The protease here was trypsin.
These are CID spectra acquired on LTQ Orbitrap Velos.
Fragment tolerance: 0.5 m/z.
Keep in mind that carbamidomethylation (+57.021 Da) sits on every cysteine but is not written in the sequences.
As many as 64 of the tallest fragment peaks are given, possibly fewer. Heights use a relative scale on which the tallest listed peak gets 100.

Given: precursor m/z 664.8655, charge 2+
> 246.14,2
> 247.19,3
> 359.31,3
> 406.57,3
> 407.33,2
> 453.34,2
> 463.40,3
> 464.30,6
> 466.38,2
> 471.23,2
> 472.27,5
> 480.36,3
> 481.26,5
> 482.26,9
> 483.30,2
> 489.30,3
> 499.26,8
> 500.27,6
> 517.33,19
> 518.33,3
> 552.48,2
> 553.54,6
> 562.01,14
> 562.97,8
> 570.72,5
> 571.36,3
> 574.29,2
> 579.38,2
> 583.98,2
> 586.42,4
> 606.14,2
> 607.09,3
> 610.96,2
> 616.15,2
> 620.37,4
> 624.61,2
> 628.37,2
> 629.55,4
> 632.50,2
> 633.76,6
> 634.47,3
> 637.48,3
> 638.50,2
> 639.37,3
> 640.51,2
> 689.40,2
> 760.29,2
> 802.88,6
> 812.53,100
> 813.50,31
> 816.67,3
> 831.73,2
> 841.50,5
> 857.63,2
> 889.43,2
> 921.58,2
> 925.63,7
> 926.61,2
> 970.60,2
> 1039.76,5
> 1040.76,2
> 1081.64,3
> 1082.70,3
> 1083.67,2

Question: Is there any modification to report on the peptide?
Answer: No.

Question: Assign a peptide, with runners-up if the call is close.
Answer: TSTNLPENIIAR
Assignment confidence: 0.99

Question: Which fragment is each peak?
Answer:
* 246.14 = y2
* 359.31 = y3
* 463.40 = y8^2+
* 472.27 = y4
* 489.30 = a5
* 499.26 = b5-H2O
* 517.33 = b5
* 518.33 = b5 isotope
* 562.01 = y10-H2O^2+
* 586.42 = y5
* 812.53 = y7
* 813.50 = y7 isotope
* 925.63 = y8
* 926.61 = y8 isotope
* 1039.76 = y9
* 1040.76 = y9 isotope
* 1083.67 = b10

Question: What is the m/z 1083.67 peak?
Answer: It is b10 at m/z 1083.67: the first 10 residues (TSTNLPENII), charge 1+.

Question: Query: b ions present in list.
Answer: b5 and b10.